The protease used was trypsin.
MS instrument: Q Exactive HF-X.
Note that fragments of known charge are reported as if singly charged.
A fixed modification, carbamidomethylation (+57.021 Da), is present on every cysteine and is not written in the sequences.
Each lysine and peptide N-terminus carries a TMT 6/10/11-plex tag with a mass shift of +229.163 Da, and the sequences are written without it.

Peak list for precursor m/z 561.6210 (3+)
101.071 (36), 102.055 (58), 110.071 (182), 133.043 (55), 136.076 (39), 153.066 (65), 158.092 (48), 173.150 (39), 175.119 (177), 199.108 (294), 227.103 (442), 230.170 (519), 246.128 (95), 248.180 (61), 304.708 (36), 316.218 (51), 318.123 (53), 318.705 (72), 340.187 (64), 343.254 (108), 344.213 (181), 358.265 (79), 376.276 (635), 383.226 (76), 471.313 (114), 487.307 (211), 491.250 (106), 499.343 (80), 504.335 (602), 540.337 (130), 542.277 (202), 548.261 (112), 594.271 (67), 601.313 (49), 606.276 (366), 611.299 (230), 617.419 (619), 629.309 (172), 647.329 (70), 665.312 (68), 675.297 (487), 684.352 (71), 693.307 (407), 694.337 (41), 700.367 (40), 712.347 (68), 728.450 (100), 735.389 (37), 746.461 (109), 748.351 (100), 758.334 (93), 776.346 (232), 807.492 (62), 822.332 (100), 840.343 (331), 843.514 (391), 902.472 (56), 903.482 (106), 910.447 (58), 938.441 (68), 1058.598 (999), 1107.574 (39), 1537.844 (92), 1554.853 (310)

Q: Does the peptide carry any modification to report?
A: Yes. Mods: oxidation on M2 and oxidation on M5.

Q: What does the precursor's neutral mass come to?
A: Using (m/z − 1.00728) × 3, the mass is 1681.841 Da.

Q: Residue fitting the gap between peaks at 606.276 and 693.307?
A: Here the gap is 87.031, a match for serine (S) with its residue mass of 87.032.

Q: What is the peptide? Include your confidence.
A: NM(+15.99)DSM(+15.99)PELQK
Match probability: 99%

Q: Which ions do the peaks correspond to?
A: {"Imm-Q": 101.071, "Imm-E": 102.055, "int(PE-CO)": 199.108, "int(PE)": 227.103, "whole tag": 230.170, "a1": 316.218, "int(PEL)": 340.187, "b1": 344.213, "y1-H2O": 358.265, "y1": 376.276, "y2-NH3": 487.307, "b2": 491.250, "y2": 504.335, "b3-CH4SO": 542.277, "b3": 606.276, "y3": 617.419, "b4-CH4SO": 629.309, "a4": 665.312, "b4-H2O": 675.297, "b4": 693.307, "y4-H2O": 728.450, "y4": 746.461, "b5-CH4SO": 776.346, "b5-H2O": 822.332, "b5": 840.343, "y5": 843.514}